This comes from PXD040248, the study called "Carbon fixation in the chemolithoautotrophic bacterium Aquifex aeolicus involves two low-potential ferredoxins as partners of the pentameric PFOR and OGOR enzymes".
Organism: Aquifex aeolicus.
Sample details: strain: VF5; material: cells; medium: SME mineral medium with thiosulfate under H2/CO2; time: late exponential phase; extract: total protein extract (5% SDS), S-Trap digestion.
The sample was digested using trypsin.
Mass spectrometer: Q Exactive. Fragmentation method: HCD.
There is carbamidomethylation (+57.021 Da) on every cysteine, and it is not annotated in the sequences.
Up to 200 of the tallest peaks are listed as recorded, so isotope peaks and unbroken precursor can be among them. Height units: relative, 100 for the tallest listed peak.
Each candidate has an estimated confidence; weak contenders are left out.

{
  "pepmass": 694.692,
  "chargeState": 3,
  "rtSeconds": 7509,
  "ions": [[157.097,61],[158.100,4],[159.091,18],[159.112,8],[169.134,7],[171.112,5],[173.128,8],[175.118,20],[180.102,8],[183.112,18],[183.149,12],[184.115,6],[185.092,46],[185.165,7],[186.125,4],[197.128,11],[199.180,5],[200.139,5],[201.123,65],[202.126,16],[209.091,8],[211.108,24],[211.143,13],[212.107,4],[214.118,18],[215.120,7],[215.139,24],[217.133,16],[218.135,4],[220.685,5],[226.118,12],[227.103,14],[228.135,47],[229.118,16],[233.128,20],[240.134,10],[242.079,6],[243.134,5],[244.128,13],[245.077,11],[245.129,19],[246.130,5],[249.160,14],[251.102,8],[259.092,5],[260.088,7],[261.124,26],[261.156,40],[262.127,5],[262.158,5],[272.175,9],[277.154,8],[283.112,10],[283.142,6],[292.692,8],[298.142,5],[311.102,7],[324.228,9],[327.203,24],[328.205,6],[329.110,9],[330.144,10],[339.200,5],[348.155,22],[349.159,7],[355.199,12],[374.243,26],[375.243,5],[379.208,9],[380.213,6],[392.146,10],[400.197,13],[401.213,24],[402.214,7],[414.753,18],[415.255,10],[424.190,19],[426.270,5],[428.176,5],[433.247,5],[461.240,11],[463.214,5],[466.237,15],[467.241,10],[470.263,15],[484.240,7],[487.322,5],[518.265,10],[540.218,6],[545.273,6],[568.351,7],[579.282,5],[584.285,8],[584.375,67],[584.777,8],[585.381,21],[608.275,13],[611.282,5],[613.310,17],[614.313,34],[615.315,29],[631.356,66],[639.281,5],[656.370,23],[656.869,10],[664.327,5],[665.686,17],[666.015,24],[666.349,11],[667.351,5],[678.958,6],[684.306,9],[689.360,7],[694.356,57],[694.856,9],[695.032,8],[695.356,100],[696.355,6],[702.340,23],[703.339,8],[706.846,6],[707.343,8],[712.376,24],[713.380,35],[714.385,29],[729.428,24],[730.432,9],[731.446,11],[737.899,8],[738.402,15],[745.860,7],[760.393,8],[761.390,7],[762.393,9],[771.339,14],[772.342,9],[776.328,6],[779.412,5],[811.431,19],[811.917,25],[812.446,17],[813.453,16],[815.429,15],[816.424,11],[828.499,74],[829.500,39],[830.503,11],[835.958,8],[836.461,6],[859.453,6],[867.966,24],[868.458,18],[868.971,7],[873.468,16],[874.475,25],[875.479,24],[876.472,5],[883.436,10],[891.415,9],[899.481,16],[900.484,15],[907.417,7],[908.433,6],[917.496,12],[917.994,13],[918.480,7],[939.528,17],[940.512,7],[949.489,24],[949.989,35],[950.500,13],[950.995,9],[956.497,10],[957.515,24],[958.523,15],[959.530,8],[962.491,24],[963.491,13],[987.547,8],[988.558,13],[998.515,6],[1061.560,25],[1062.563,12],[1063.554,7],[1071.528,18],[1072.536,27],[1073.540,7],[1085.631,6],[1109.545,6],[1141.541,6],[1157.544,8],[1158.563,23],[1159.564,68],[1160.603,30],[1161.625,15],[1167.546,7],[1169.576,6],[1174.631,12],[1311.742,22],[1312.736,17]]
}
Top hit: SPYLM(+15.99)YPEKEPFPILNK
Posterior probability: 0.99
Alternatives: -
Formula: C99H148N20O27S; Bond coverage: 13 of 16; Organism: Aquifex aeolicus; Stretches of unproven order: P7-E8, K9-E10, N16-K17
Peak assignments: 261.156 y2, 374.243 y3, 487.322 y4, 584.375 y5, 292.692 y5++, 731.446 y6, 828.499 y7, 414.753 y7++, 1085.631 y9, 1311.742 y11, 656.370 y11++, 737.899 y12++, 867.966 y14++, 949.489 y15++, 665.686 y16+++, 185.092 b2, 348.155 b3, 461.240 b4, 608.275 b5, 771.339 b6, 244.128 y2-NH3, 939.528 y8-H2O, 940.512 y8-NH3, 470.263 y8-H2O++, 835.958 y14-CH4SO++, 859.453 y14-NH3++, 917.496 y15-CH4SO++, 330.144 b3-H2O, 707.343 b6-CH4SO, 157.097 a2, 433.247 a4, 324.228 int. PIL, 355.199 int. PEK, 424.190 int. YLM(+15.99), 484.240 int. PEKE, 518.265 int. YPEK, 568.351 int. PFPIL, 684.306 int. PYLM(+15.99)Y, 158.100 a2 isotope, 262.158 y2 isotope, 349.159 b3 isotope, 375.243 y3 isotope, 415.255 y7++ isotope, 585.381 y5 isotope, 656.869 y11++ isotope, 666.015 y16+++ isotope, 666.349 y16+++ 2nd isotope, 772.342 b6 isotope, 829.500 y7 isotope, 830.503 y7 2nd isotope, 836.461 y14-CH4SO++ isotope, 917.994 y15-CH4SO++ isotope, 949.989 y15++ isotope, 1312.736 y11 isotope